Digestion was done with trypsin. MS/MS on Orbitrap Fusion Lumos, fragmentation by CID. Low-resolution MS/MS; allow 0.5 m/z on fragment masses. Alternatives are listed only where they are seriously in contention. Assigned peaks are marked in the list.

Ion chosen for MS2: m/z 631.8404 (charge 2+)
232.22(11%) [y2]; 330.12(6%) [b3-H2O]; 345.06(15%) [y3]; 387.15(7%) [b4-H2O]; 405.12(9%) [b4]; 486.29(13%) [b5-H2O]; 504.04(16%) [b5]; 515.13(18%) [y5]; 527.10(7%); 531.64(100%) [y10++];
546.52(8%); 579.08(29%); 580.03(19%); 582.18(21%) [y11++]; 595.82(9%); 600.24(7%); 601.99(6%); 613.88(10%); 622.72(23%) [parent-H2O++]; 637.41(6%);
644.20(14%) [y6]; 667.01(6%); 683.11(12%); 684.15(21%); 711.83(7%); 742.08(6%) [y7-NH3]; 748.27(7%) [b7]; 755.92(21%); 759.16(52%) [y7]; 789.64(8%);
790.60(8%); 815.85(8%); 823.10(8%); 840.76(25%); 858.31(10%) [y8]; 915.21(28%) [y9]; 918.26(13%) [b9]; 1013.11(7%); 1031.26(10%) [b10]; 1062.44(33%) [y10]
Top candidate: VTFGVDEGLLGR (99%)
Mods: none
Formula: C56H91N15O18
Monoisotopic mass: 1261.6667 Da
Error: -0.3 ppm
Intensity explained: 64%
Bond coverage: 9 of 11
Measured neutral mass: 1261.666 Da
Order not shown by the fragments: G8-L9, G11-R12